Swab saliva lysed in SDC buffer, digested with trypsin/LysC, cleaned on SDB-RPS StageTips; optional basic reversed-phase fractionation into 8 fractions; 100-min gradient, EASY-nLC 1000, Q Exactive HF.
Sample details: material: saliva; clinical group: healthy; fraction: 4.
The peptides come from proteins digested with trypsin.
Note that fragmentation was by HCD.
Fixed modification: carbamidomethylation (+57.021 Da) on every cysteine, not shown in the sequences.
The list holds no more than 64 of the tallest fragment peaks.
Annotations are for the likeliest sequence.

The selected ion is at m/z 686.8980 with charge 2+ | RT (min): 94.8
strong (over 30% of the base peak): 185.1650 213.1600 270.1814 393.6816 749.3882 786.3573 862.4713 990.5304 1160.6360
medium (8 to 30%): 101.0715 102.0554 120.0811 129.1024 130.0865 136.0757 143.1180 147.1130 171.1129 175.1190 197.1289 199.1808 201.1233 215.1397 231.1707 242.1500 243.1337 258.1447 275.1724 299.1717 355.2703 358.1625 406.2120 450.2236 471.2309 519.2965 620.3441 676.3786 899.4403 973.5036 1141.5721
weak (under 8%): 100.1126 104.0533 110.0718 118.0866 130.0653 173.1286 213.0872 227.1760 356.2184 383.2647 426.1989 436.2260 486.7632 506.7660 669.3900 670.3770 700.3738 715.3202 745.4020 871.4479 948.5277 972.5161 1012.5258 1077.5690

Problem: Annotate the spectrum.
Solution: 147.1130: y1 +K, 275.1724: y2 +Q, 406.2120: y3 +M, 519.2965: y4 +L, 620.3441: y5 +T, 749.3882: y6 +Q[Deamidated], 862.4713: y7 +I, 990.5304: y8 +Q, 1160.6360: y10 +GI, 213.1600: b2 +LV, 270.1814: b3 +G, 383.2647: b4 +I, 129.1024: y1-H2O, 130.0865: y1-NH3, 258.1447: y2-NH3, 972.5161: y8-H2O, 973.5036: y8-NH3, 486.7632: y8-H2O 2+, 185.1650: a2, 355.2703: a4, 143.1180: GI-CO internal, 171.1129: GI internal, 197.1289: TL-H2O internal, 215.1397: TL internal, 242.1500: IQ internal, 243.1337: IQ[Deamidated] internal, 299.1717: GIQ internal, 101.0715: imm. Q, 104.0533: imm. M

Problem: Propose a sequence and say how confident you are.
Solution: LVGIQIQ[Deamidated]TLMQK
Chance of being right: 99%

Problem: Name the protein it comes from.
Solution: Transcobalamin-1 (TCN1, P20061), residues 63 to 74.

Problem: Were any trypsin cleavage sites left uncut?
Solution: Missed cleavages: none.

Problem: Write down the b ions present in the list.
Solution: b2, b3 and b4.